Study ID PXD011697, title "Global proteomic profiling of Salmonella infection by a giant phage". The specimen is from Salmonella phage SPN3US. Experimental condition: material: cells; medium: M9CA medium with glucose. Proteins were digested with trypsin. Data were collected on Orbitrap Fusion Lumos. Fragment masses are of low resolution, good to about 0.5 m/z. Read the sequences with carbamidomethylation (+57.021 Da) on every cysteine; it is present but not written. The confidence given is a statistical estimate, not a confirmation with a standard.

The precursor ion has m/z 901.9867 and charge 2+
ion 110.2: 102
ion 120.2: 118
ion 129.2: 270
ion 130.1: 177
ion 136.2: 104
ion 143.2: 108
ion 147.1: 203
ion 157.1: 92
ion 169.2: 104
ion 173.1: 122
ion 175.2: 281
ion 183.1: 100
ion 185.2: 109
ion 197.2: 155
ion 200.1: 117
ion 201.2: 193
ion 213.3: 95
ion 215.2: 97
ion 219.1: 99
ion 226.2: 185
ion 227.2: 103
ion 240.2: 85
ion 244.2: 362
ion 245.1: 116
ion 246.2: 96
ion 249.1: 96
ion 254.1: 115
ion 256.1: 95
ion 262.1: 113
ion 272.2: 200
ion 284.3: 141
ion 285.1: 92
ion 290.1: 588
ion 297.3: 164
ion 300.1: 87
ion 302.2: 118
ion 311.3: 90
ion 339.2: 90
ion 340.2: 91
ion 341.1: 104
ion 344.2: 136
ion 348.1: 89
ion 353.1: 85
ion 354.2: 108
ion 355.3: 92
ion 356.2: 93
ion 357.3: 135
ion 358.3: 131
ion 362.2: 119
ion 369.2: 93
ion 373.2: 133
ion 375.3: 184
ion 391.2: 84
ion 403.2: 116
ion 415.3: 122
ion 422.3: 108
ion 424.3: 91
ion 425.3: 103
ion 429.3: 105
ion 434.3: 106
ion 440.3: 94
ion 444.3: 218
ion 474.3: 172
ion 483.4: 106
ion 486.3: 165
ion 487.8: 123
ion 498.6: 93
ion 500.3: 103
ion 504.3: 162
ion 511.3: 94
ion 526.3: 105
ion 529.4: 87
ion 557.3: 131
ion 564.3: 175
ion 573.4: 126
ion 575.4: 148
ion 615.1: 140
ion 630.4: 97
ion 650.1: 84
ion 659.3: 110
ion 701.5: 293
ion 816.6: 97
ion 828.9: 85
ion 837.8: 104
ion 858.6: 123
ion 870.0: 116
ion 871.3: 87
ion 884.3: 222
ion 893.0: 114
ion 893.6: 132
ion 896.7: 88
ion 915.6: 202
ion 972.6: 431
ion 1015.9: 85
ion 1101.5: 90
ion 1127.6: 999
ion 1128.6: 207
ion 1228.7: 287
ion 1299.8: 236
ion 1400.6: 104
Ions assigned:
mz,ion
175.2,y1
375.3,y3
474.3,y4
573.4,y5
701.5,y6
816.6,y7
915.6,y8
1127.6,y10
1228.7,y11
1299.8,y12
143.2,b2
290.1,b3
403.2,b4
504.3,b5
575.4,b6
157.1,y1-H2O
244.2,y2-H2O
272.2,b3-H2O
557.3,b6-H2O
262.1,a3 or y2
893.0,parent-H2O(2+)
1128.6,y10 isotope
Candidate peptides: {"AAM[+15.9949]LTATPDVDKVVLSR": "99%"}
Mods: oxidation on M3
Formula: C77H135N21O26S
Calculated mass: 1801.9608 Da
Mass error: -1.1 ppm
Explained intensity: 36%
Bonds covered: 13 of 16
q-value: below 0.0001
Observed mass: 1801.959 Da